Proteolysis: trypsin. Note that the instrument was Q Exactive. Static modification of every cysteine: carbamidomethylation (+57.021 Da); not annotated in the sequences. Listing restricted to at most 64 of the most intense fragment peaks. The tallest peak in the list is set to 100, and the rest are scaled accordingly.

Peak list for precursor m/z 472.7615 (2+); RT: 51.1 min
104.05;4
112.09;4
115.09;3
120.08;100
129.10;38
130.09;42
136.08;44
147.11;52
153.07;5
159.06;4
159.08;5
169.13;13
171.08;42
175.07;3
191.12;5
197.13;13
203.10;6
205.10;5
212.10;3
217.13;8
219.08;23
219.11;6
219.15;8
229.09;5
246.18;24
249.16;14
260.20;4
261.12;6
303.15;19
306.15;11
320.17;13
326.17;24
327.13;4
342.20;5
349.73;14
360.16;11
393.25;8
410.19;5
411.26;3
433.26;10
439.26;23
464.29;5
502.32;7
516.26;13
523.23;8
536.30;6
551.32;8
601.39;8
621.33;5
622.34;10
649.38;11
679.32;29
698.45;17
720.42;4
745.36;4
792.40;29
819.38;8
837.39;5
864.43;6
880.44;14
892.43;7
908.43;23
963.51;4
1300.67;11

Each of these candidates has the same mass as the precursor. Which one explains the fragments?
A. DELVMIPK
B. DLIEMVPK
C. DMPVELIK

The answer is DMPVELIK, option C. How many b and y ions does each candidate match? 1 for A, 2 for B and 6 for C.

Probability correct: 99%
Fragment matches:
mz,ion
147.11,y1+
130.09,y1-NH3+
129.10,y1-H2O+
219.08,a2+
698.45,y6+
349.73,y6++
601.39,y5+
502.32,y4+
104.05,imm. M
260.20,y2+
Probable second peptide in the scan: LYRPFDASAFVK (3+), giving y2+ 246.18, y3+ 393.25, b3+ 433.26, y4+ 464.29, y5+ 551.32, b6+ 792.40, y11+ 1300.67